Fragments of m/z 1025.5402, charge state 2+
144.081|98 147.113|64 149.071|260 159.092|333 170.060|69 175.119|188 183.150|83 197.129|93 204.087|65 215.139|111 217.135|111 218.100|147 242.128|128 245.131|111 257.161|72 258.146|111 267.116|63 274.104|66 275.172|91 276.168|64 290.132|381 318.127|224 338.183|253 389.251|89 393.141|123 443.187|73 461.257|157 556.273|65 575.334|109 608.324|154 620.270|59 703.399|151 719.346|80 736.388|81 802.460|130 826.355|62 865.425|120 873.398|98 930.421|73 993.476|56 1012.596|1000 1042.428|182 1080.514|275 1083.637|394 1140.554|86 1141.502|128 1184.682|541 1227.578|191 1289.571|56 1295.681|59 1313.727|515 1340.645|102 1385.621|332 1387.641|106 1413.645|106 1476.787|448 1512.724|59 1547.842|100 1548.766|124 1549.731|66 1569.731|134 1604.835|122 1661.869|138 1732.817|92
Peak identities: 175.119 (y1), 276.168 (y2), 389.251 (y3), 575.334 (y4), 802.460 (y6), 1012.596 (y8), 1083.637 (y9), 1184.682 (y10), 1313.727 (y11), 1476.787 (y12), 1604.835 (y14), 1661.869 (y15), 215.139 (b2), 197.129 (b2-H2O), 556.273 (b7-H2O), 159.092 (Imm-W)
Call: LTSSGGAYETAPIVQWLTR (confident, 99%)
PTMs: none | Chemical formula: C92H144N24O29 | Matched intensity: 42% | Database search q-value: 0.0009 | Measured neutral mass: 2049.066 Da | Specificity: one end was not made by the enzyme | Order not shown by the fragments: L1-T2, G6-A7, P12-I13, V14-Q15

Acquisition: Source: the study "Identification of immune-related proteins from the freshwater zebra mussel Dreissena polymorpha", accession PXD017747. The sample originates from Dreissena polymorpha. Proteins were subjected to digestion with trypsin. For these measurements the instrument was Q Exactive HF.